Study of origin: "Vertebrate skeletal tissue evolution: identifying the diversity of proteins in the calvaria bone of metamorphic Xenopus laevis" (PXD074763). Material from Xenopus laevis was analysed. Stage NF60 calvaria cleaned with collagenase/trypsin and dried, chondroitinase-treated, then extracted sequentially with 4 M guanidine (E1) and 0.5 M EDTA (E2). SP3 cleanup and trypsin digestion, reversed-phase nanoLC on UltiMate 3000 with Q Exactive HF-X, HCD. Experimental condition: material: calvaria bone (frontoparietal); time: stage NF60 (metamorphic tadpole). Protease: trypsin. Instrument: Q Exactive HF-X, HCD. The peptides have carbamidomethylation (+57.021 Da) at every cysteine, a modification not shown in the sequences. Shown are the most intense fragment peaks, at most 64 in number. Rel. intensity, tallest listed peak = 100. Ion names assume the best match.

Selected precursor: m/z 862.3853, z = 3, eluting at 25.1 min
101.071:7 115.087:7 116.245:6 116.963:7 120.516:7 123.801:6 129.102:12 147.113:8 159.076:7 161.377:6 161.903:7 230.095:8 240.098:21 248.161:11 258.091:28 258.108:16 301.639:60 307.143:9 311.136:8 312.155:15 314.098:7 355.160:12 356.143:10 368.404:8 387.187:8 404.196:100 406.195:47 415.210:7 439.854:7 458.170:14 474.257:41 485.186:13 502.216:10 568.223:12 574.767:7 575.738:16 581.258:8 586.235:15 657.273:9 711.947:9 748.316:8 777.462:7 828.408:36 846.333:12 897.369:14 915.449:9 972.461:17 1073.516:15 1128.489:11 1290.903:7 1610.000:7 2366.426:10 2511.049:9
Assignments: y(1) +K 147.113, y(2) +T 248.161, y(4) +PE 474.257, y(7) +PQE 828.408, y(8) +S 915.449, y(9) +G 972.461, y(10) +T 1073.516, b(2) +EQ 258.108, y(1)-H2O 129.102, y(7)-NH3++ 406.195, b(2)-H2O 240.098, b(3)-H2O 311.136, internal-PVD 312.155, internal-PQE 355.160, internal-PEE 356.143, internal-PEEE 485.186, internal-PQEPE 581.258, internal-PEEET 586.235, imm. Q 101.071
Rank 1: EQAPEEETPVDESATGSPQEPETK
Chance of being right: 0.90
Modifications: none; Molecular formula: C106H165N27O48; Error: +1.6 ppm; Intensity explained: 41%; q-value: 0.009; Order taken from the database: E1-Q2, A3-A14, P18-E20, P21-E22